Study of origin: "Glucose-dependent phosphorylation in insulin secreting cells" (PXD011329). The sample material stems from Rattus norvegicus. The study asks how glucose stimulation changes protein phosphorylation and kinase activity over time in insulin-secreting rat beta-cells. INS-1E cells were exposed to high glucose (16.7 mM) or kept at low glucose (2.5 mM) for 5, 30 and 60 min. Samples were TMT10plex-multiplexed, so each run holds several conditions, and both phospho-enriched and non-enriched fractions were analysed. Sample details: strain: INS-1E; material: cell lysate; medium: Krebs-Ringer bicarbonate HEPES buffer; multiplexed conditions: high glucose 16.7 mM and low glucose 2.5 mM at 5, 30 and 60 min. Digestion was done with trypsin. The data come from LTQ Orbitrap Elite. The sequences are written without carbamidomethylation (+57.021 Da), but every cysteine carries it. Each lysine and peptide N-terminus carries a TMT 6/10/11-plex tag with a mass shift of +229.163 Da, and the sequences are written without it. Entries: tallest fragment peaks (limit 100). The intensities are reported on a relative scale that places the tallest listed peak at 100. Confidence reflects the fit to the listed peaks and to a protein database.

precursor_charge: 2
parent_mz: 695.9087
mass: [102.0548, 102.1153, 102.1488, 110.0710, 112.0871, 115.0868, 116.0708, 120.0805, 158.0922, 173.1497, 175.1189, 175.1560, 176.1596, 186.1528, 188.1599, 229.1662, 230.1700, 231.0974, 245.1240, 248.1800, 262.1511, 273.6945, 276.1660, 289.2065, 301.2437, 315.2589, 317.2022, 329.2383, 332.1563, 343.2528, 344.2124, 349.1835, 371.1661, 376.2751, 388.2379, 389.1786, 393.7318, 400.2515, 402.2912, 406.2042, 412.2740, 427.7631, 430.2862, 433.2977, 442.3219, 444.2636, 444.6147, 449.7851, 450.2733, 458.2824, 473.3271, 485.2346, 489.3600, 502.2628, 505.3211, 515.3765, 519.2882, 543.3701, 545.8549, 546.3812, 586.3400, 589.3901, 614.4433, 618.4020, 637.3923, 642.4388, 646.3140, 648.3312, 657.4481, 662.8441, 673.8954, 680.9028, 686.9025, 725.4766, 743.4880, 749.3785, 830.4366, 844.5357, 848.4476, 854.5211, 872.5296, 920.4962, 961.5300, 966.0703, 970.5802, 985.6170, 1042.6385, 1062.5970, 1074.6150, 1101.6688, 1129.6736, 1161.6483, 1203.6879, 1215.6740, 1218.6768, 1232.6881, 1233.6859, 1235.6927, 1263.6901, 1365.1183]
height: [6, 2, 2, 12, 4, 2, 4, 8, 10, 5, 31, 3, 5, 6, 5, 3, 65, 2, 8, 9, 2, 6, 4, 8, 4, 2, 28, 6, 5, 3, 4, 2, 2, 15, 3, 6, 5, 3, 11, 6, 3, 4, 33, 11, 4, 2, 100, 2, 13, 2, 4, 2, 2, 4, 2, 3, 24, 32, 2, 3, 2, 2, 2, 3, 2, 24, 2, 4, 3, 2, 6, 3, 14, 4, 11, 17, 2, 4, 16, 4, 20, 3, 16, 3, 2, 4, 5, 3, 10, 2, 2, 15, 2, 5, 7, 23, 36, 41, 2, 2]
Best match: SLLVTELGSSR, probability 0.99
PTMs: only the fixed ones
Calculated monoisotopic mass: 1389.8030 Da
Bond coverage: 10 of 10
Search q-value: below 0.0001
Protein: Inositol monophosphatase 1 (Impa1, P97697)
Position in protein: 157-167
Precursor neutral mass: 1389.803 Da
Peak assignments: imm E 102.0548, imm R-NH3 112.0871, y1-NH3+ 158.0922, y1+ 175.1189, whole tag 230.1700, internal-TE 231.0974, y2-NH3+ 245.1240, y2+ 262.1511, a1+ 289.2065, b1+ 317.2022, y3-NH3+ 332.1563, y3+ 349.1835, y4-NH3+ 389.1786, a2+ 402.2912, y4+ 406.2042, b2-H2O+ 412.2740, b2+ 430.2862, y5-NH3+ 502.2628, a3+ 515.3765, y5+ 519.2882, b3+ 543.3701, a4+ 614.4433, b4+ 642.4388, y6+ 648.3312, parent-H2O++ 686.9025, b5-H2O+ 725.4766, b5+ 743.4880, y7+ 749.3785, y8-H2O+ 830.4366, a6+ 844.5357, y8+ 848.4476, b6-H2O+ 854.5211, b6+ 872.5296, y9+ 961.5300, b7+ 985.6170, b8+ 1042.6385, y10+ 1074.6150, a9+ 1101.6688, b9+ 1129.6736